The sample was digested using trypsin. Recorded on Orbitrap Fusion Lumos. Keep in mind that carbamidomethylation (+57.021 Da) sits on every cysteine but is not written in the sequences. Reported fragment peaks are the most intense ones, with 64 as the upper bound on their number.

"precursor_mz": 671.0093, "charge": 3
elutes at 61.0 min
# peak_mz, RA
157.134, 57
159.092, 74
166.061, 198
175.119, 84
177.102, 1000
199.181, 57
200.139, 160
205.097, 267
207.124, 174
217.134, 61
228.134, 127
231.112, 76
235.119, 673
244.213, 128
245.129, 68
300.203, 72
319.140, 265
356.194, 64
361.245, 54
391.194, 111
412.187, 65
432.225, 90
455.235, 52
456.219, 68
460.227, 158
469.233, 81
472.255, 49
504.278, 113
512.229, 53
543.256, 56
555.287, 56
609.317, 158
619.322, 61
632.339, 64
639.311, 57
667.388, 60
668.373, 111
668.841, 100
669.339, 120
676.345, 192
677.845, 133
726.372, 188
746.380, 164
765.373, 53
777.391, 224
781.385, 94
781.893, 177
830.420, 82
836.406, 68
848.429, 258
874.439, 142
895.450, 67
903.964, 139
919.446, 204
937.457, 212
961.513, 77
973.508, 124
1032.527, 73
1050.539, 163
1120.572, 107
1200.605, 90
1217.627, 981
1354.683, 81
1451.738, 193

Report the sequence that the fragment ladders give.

A neutral mass of 2010.006 Da follows from the precursor at m/z 671.0093 with charge 3+.

We read the y series from the C-terminus, starting from water plus a proton (19.018):
y1 175.119: +156.101 = R
y3 391.194: +216.075 = a gap that fits D + T, or E + S (order open)
y4 504.278: +113.084 = L/I
y5 632.339: +128.061 = Q
y6 746.380: +114.041 = N
y7 874.439: +128.059 = Q
y8 973.508: +99.069 = V
y9 1120.572: +147.064 = F
y10 1217.627: +97.055 = P
y11 1354.683: +137.056 = H
y12 1451.738: +97.055 = P
Gap from the last y ion to MH+: 559.28 = a gap (residues unknown)

b series from the N-terminal end, starting value H+ (1.007):
b2 205.097: +204.090 = a gap that fits F + G (order open)
b3 319.140: +114.043 = N
b4 432.225: +113.085 = L/I

Across the two ladders, b 432.225 to the complement of y 1451.738: 128.06 = Q

Putting the steps together: <204.090>NLQPHPFVQNQL<216.075>R. This is not a full sequence. Leu and Ile weigh the same, so both are written L.

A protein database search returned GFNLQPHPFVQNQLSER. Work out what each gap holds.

GF accounts for the 204.090 gap (calc. 204.090).
SE accounts for the 216.075 gap (calc. 216.075).
Total: 2010.007 Da calculated, 2010.006 Da from the precursor.

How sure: secure, 99%
Identified fragments: y(1) at 175.119, a(2) at 177.102, internal NL-28 at 200.139, b(2) at 205.097, internal PH-28 at 207.124, internal PF-28 at 217.134, internal NL at 228.134, internal PH at 235.119, internal PF at 245.129, b(3) at 319.140, internal NLQ at 356.194, y(3) at 391.194, b(4) at 432.225, internal QPHP at 460.227, internal PFVQ at 472.255, y(4) at 504.278, b(5)-17 at 543.256, y(10)(2+) at 609.317, y(5) at 632.339, y(11)-18(2+) at 668.841, y(11)-17(2+) at 669.339, y(11)(2+) at 677.845, y(12)(2+) at 726.372, y(6) at 746.380, y(13)-17(2+) at 781.893, y(7) at 874.439, y(15)-17(2+) at 895.450, y(15)(2+) at 903.964, y(8) at 973.508, y(9) at 1120.572, y(10)-17 at 1200.605, y(10) at 1217.627, y(11) at 1354.683, y(12) at 1451.738